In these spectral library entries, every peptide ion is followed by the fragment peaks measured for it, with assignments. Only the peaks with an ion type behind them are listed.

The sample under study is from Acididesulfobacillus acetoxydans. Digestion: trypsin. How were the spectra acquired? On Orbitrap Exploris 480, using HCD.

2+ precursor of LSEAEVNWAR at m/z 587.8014
{102.056, 34} = imm. E
{112.087, 5} = imm. R-17
{173.094, 7} = int. EA-28
{173.129, 32} = a2
{175.120, 39} = y1
{183.078, 7} = int. EA-18
{183.113, 20} = b2-18
{189.088, 11} = int. SE-28
{199.073, 9} = int. SE-18
{201.088, 12} = int. EA
{201.124, 30} = b2
{217.083, 18} = int. SE
{246.157, 14} = y2
{288.119, 13} = int. SEA
{312.158, 28} = b3-18
{330.169, 10} = b3
{383.194, 7} = b4-18
{417.167, 7} = int. SEAE
{432.237, 15} = y3
{529.253, 6} = y4-17
{546.282, 56} = y4
{578.795, 11} = precursor-18(2+)
{579.290, 15} = precursor-17(2+)
{645.349, 67} = y5
{774.392, 74} = y6
{845.433, 100} = y7
{956.463, 10} = y8-18
{974.475, 73} = y8
{1043.495, 9} = y9-18
{1061.507, 75} = y9
P(correct): 0.99

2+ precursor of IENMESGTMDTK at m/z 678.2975
{102.056, 11} = imm. E
{104.054, 5} = imm. M
{129.102, 17} = y1-18
{130.087, 4} = y1-17
{147.114, 14} = y1
{215.140, 78} = a2
{218.097, 16} = int. NM-28
{226.083, 4} = int. EN-18
{230.152, 7} = y2-18
{243.135, 72} = b2
{244.095, 15} = int. EN
{246.093, 14} = int. NM
{248.162, 33} = y2
{357.127, 9} = int. ENM-18
{357.178, 55} = b3
{363.189, 17} = y3
{375.136, 9} = int. ENM
{488.213, 4} = b4
{494.231, 22} = y4
{578.257, 7} = y5-17
{595.281, 25} = y5
{652.298, 35} = y6
{721.327, 6} = y7-18
{739.332, 100} = y7
{850.362, 22} = y8-18
{868.376, 86} = y8
{999.412, 36} = y9
{1095.446, 9} = y10-18
{1096.437, 20} = y10-17
{1113.458, 97} = y10
{1224.489, 11} = y11-18
{1225.490, 13} = y11-17
{1242.497, 29} = y11
P(correct): 0.99